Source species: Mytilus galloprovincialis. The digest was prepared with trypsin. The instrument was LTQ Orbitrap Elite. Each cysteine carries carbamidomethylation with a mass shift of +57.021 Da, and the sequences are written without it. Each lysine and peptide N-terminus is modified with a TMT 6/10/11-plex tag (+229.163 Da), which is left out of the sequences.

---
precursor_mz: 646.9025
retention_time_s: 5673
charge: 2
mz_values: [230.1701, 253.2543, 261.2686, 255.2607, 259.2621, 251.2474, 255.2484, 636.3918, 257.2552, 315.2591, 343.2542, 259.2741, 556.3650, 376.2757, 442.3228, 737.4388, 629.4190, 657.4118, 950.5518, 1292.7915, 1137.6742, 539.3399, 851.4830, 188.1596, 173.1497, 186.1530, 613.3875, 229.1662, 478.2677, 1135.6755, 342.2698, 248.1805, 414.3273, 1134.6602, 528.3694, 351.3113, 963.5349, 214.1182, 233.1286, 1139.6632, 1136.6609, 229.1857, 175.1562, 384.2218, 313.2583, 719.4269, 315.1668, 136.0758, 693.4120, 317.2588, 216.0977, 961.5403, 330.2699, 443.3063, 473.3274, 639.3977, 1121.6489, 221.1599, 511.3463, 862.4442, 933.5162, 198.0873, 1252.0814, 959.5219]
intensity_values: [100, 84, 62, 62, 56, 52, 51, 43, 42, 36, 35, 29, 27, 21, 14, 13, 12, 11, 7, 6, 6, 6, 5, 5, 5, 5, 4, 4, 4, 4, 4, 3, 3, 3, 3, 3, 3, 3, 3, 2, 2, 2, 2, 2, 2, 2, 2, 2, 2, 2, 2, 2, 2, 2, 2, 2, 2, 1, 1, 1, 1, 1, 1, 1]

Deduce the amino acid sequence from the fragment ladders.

The precursor at m/z 646.9025, charge 2+, has a neutral mass of 1291.790 Da.

From a start of water plus a proton (19.018), the y ions read from the C-terminal end:
y1 376.2757: +357.2579 = K(+229.16)
y2 539.3399: +163.0642 = Y
y3 636.3918: +97.0519 = P
y4 737.4388: +101.0470 = T
y5 851.4830: +114.0442 = N
y6 950.5518: +99.0688 = V
The last y ion falls 342.25 short of MH+, which corresponds to L/I with the terminal +229.16

b ions: N-terminus first, starting mass one proton (1.007):
b1 343.2542: +342.2469 = L/I with the terminal +229.16
b2 442.3228: +99.0686 = V
b3 556.3650: +114.0422 = N
b4 657.4118: +101.0468 = T
(MH+ - H2O) less the final b ion: 617.38 = residues left unassigned

This spectrum was matched to IVNTPYK, which has a computed mass of 1291.791 Da. Telling L from I takes more than these masses.

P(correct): 0.99
Matched peaks: 230.1701 cleaved tag; 636.3918 y3; 315.2591 a1; 343.2542 b1; 556.3650 b3; 376.2757 y1; 442.3228 b2; 737.4388 y4; 629.4190 a4; 657.4118 b4; 950.5518 y6; 1292.7915 parent; 539.3399 y2; 851.4830 y5; 414.3273 a2; 528.3694 a3; 719.4269 y4-H2O; 315.1668 int. VNT; 136.0758 immonium Y; 639.3977 b4-H2O; 933.5162 y6-NH3